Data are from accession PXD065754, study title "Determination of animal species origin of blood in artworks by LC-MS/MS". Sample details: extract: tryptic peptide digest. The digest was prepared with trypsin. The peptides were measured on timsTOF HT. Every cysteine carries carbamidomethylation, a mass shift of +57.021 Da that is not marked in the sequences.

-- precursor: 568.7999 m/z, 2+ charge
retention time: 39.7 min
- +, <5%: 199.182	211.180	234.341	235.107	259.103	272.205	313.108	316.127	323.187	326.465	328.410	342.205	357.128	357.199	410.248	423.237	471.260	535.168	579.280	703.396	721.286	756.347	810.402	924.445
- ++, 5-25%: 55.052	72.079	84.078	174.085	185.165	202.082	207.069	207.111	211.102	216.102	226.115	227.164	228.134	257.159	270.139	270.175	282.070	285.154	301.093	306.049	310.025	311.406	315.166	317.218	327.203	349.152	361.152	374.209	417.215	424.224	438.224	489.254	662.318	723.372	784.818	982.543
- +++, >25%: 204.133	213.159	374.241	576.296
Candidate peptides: no confident match